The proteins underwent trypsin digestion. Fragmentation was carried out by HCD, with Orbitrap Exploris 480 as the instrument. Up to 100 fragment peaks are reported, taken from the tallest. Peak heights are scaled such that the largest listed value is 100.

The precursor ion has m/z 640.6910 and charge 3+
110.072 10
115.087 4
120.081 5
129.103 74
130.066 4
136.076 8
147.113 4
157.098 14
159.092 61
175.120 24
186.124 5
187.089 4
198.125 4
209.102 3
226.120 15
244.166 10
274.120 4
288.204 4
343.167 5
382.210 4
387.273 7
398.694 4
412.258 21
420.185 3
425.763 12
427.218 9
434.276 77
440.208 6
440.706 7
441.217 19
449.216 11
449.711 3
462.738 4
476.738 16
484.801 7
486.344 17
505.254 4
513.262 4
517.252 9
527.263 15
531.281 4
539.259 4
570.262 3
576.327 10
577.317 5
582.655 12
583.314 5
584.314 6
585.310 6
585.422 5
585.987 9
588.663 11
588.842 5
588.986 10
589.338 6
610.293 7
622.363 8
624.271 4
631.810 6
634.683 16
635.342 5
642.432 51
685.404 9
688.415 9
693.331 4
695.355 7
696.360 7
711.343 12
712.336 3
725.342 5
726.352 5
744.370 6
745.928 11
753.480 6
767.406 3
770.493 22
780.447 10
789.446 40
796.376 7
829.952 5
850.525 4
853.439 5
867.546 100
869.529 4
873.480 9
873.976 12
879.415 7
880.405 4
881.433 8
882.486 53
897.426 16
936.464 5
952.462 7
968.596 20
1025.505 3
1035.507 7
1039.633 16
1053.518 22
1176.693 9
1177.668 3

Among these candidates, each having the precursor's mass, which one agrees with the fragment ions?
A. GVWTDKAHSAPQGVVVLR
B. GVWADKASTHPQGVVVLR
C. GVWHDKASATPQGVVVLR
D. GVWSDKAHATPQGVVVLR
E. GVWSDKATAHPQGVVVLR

GVWSDKAHATPQGVVVLR, option D.

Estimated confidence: 0.99
Fragment assignments:
m/z 867.546: y8+
m/z 434.276: y8++
m/z 129.103: a2+
m/z 159.092: immonium W
m/z 882.486: y16++
m/z 642.432: y6+
m/z 789.446: y15++
m/z 175.120: y1+
m/z 1053.518: b10+
m/z 770.493: y7+
m/z 968.596: y9+
m/z 441.217: b8++
m/z 486.344: y4+
m/z 476.738: b9++
m/z 1039.633: y10+
m/z 634.683: precursor-H2O+++
m/z 527.263: b10++
m/z 226.120: internal PQ
m/z 157.098: b2+
m/z 425.763: y8-NH3++
m/z 873.976: y16-NH3++
m/z 588.663: y16+++
m/z 745.928: y14++
m/z 780.447: y15-H2O++
m/z 110.072: immonium H
m/z 688.415: y13++
m/z 1176.693: y11+
m/z 873.480: b17++
m/z 881.433: b8+
m/z 1035.507: b10-H2O+
m/z 952.462: b9+
m/z 387.273: y3+
m/z 484.801: y9++
m/z 744.370: b7+
m/z 853.439: a8+
m/z 588.842: y11++
m/z 198.125: internal PQ-CO
m/z 288.204: y2+
m/z 274.120: internal WS
m/z 850.525: y8-NH3+
m/z 382.210: internal PQGV
m/z 767.406: b15++